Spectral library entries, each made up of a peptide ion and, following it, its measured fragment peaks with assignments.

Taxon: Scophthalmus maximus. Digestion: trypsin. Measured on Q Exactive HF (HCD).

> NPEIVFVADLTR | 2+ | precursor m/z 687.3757
> 821.452 <100> "y7"
> 920.520 <100> "y8"
> 120.081 <55> "imm(F)"
> 1033.606 <53> "y9"
> 212.103 <53> "b2"
> 341.146 <51> "b3"
> 277.119 <37>
> 674.386 <34> "y6"
> 249.123 <24>
> 110.071 <24>
> 575.315 <23> "y5"
> 454.231 <22> "b4"
> 739.366 <21>
> 136.076 <21>
> 1096.619 <21>
> 324.118 <20> "b3-NH3"
> 997.554 <20>
> 1162.653 <19> "y10"
> 682.826 <17>
> 147.113 <16>
> 175.119 <16> "y1"
> 470.185 <16>
> 195.075 <16> "b2-NH3"
> 996.550 <15>
> 227.102 <14> "int(PE)"
> 340.186 <14> "int(PEI)"
> 201.124 <14> "int(DL-CO)"
> 437.203 <13> "b4-NH3"
> 389.251 <12> "y3"
> 630.352 <12> "y11^2+"
> 129.103 <11>
> 670.352 <11>
> 993.481 <10>
> 1095.619 <10>
> 215.140 <10> "int(LT)"
> 553.296 <10> "b5"
> 795.910 <9>
> 890.475 <9>
> 961.508 <9>
> 856.417 <9>
> 909.511 <8>
> 159.092 <8>
> 806.361 <8>
> 995.519 <8>
> 323.135 <8> "b3-H2O"
> 860.419 <8>
> 859.390 <8>
> 762.419 <8>
> 213.087 <8>
> 678.863 <7> "parent-NH3^2+"
> 243.135 <7> "int(EI)"
> 184.108 <7> "a2"
> 186.089 <7>
> 536.272 <7> "b5-NH3"
> 301.113 <7>
> 173.128 <7>
> 857.437 <7>
> 673.822 <7>
> 1144.641 <6> "y10-H2O"
> 185.093 <6>
> 649.327 <6>
> 229.118 <6> "int(DL)"
> 504.279 <6> "y4"
> 583.273 <6>
Reliability: very high

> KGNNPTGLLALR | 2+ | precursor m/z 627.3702
> 120.081 <100>
> 840.531 <96> "y8"
> 129.102 <54>
> 956.516 <48>
> 136.076 <46>
> 304.129 <40>
> 618.864 <37> "parent-NH3^2+"
> 818.340 <36>
> 1125.636 <33> "y11"
> 233.165 <29>
> 175.119 <23> "y1"
> 397.182 <22> "b4-NH3"
> 994.438 <19>
> 954.580 <18> "y9"
> 110.071 <18>
> 618.371 <16> "parent-H2O^2+"
> 369.186 <16>
> 931.426 <15>
> 147.113 <15>
> 808.492 <15>
> 322.139 <14>
> 235.145 <13>
> 642.426 <13> "y6"
> 186.087 <12>
> 300.168 <12> "b3"
> 261.161 <11>
> 1068.609 <11> "y10"
> 299.173 <11>
> 199.181 <11>
> 743.481 <11> "y7"
> 801.327 <10>
> 352.164 <10>
> 183.150 <10>
> 158.093 <10> "y1-NH3"
> 1026.471 <9>
> 380.157 <9>
> 747.315 <9>
> 283.141 <9> "b3-NH3"
> 478.762 <9>
> 632.285 <8>
> 610.335 <8>
> 130.086 <8>
> 414.213 <8> "b4"
> 644.387 <7>
> 186.125 <7> "b2"
> 113.071 <7>
> 617.814 <7>
> 420.769 <7> "y8^2+"
> 274.159 <7>
> 539.222 <7>
> 546.793 <7>
> 147.077 <7>
> 175.071 <6>
> 201.124 <6>
> 472.328 <6> "y4"
> 932.441 <6>
> 143.118 <6>
> 173.129 <6>
> 133.062 <6>
> 255.146 <6>
> 966.526 <6> "b10"
> 215.139 <6>
> 842.523 <5>
> 914.398 <5>
Reliability: very high

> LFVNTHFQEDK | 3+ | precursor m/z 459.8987
> 588.335 <100>
> 360.224 <91> "b3"
> 204.134 <72>
> 473.308 <53>
> 427.183 <50>
> 701.419 <35>
> 519.267 <32>
> 762.367 <25>
> 199.071 <22>
> 819.390 <19>
> 171.076 <18>
> 381.175 <17>
> 312.155 <15>
> 120.081 <15> "imm(F)"
> 129.102 <15> "y1-H2O"
> 303.203 <15>
> 217.082 <14>
> 229.118 <14>
> 597.288 <14>
> 147.113 <14> "y1"
> 159.092 <14>
> 189.087 <13>
> 159.076 <13>
> 705.349 <13>
> 788.451 <12>
> 266.150 <12>
> 201.123 <12>
> 570.328 <11>
> 351.212 <10>
> 186.123 <9>
> 233.165 <9> "a2"
> 294.143 <8>
> 126.055 <8>
> 173.129 <8>
> 286.140 <8>
> 131.081 <7>
> 632.802 <7> "y10^2+"
> 691.371 <6>
> 284.161 <6>
> 598.303 <6>
> 199.181 <6>
> 650.360 <5>
> 175.119 <5>
> 559.267 <5> "y9^2+"
> 130.087 <5> "y1-NH3"
> 216.099 <5>
> 579.277 <5>
> 219.150 <5>
> 540.268 <4>
> 374.184 <4>
> 242.187 <4>
> 342.206 <4>
> 512.271 <4>
> 509.736 <4> "y8^2+"
> 385.210 <4>
> 462.248 <4>
> 360.165 <3>
> 244.108 <3>
> 316.152 <3>
> 441.245 <3>
> 1018.446 <3> "y8"
> 198.086 <3>
> 402.180 <3>
> 904.422 <3> "y7"
Reliability: very high

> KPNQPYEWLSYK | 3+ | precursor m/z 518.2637
> 468.257 <100> "b4"
> 696.373 <70> "y5"
> 159.092 <66> "imm(W)"
> 825.417 <66> "y6"
> 136.076 <64> "imm(Y)"
> 397.208 <62> "y3"
> 510.294 <44> "y4"
> 129.103 <35> "y1-H2O"
> 147.113 <33> "y1"
> 451.230 <33> "b4-NH3"
> 857.417 <32> "b7"
> 565.308 <31> "b5"
> 233.129 <27> "int(PY-CO)"
> 728.371 <25> "b6"
> 310.177 <24> "y2"
> 807.403 <20> "y6-H2O"
> 608.300 <19>
> 792.429 <18>
> 215.138 <18>
> 350.694 <17>
> 340.165 <16> "int(PNQ)"
> 130.086 <16> "y1-NH3"
> 260.648 <15>
> 120.081 <13>
> 729.362 <13>
> 226.155 <13> "b2"
> 721.393 <13>
> 201.124 <12> "int(LS)"
> 712.350 <12>
> 607.307 <11>
> 283.159 <11> "b5^2+"
> 563.267 <11>
> 390.166 <11> "int(PYE)"
> 988.483 <10> "y7"
> 223.108 <10>
> 110.071 <10>
> 234.633 <9> "b4^2+"
> 243.135 <9>
> 300.173 <9> "int(WL)"
> 211.144 <8>
> 680.330 <8>
> 1043.485 <8> "b8"
> 185.165 <8>
> 130.065 <8>
> 131.082 <8>
> 175.119 <8>
> 143.118 <8>
> 542.335 <8>
> 342.179 <7>
> 791.424 <7>
> 261.123 <7> "int(PY)"
> 170.061 <7>
> 840.394 <7> "b7-NH3"
> 115.087 <7>
> 406.206 <7>
> 272.175 <7> "int(WL-CO)"
> 173.129 <7> "int(LS-CO)"
> 249.159 <7>
> 132.080 <7>
> 316.131 <7> "int(EW)"
> 171.115 <7>
> 434.204 <7>
> 159.077 <6>
> 357.223 <6>
Reliability: very high

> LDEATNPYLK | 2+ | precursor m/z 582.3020
> 229.118 <100> "b2"
> 1050.507 <90> "y9"
> 935.484 <83> "y8"
> 806.442 <71> "y7"
> 520.313 <69> "y4"
> 735.404 <65> "y6"
> 201.123 <59> "a2"
> 864.456 <49>
> 110.071 <44>
> 147.113 <36> "y1"
> 1027.519 <28>
> 136.076 <28> "imm(Y)"
> 597.311 <24>
> 120.081 <24>
> 183.113 <23>
> 358.161 <23> "b3"
> 301.129 <22>
> 634.364 <20>
> 129.102 <19> "y1-H2O"
> 273.134 <19>
> 155.081 <17>
> 917.458 <16>
> 245.076 <15> "int(DE)"
> 130.087 <14> "y1-NH3"
> 717.390 <12> "y6-H2O"
> 260.197 <12> "y2"
> 1032.506 <11> "y9-H2O"
> 685.352 <11>
> 573.794 <11>
> 706.333 <10>
> 707.357 <10>
> 157.134 <9>
> 574.765 <9>
> 127.087 <9>
> 739.363 <9>
> 294.181 <8>
> 161.092 <8>
> 316.114 <8> "int(DEA)"
> 803.393 <8>
> 623.301 <7>
> 235.145 <7>
> 201.087 <7> "int(EA)"
> 918.477 <7>
> 374.206 <7> "int(PYL)"
> 383.195 <6>
> 867.420 <6>
> 789.414 <6> "y7-NH3"
> 430.191 <6>
> 722.817 <6>
> 225.978 <6>
> 429.196 <6> "b4"
> 217.083 <6> "int(DE-CO)"
> 175.117 <6>
> 805.374 <6>
> 779.362 <6>
> 216.098 <5> "int(TN)"
> 633.301 <5>
> 902.459 <5>
> 573.291 <5> "parent-H2O^2+"
> 261.123 <5> "int(PY)"
> 800.378 <5>
> 251.103 <5>
> 604.306 <5>
> 868.404 <5>
Reliability: very high